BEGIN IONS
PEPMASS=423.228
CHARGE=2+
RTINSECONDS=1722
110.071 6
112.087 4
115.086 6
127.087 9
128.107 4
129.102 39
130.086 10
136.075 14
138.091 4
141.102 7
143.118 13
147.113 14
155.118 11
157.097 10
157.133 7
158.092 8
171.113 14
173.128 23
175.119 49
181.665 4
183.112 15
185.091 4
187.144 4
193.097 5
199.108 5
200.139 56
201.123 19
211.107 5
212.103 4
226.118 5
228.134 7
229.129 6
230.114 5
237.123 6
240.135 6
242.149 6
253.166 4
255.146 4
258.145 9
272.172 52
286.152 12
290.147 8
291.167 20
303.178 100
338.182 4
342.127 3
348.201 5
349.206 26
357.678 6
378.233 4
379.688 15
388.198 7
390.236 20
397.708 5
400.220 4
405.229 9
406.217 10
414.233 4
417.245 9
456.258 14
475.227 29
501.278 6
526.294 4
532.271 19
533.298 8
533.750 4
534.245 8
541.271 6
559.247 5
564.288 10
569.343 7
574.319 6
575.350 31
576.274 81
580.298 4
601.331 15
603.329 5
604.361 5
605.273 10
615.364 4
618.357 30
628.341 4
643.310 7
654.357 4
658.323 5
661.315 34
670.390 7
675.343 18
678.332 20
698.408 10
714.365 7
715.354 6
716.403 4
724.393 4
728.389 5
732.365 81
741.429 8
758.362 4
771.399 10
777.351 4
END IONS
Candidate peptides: {"LGVTGDQR": 0.99}
Modified residues: none; Calculated mass: 844.4403 Da; Share of listed intensity explained: 34%; Bond coverage: 6 of 7; Protein: Long-chain-fatty-acid--CoA ligase FadD13 (fadD14, O53406); Organism: Mycobacterium tuberculosis; Order taken from the database: G5-D6
Peak annotations:
  303.178 y(2)
  576.274 y(5)
  732.365 y(7)
  175.119 y(1)
  475.227 y(4)
  675.343 y(6)
  171.113 b(2)
  143.118 a(2)
  286.152 y(2)-NH3
  258.145 int(GVT)
  158.092 y(1)-NH3
  357.678 y(7)-H2O(2+)
  240.135 int(GVT-H2O)
  658.323 y(6)-NH3
  559.247 y(5)-NH3
  112.087 Imm-R-NH3

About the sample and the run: Sampled organism(s): Mycobacterium tuberculosis H37Rv. Cleaved with trypsin. The data come from Orbitrap Eclipse.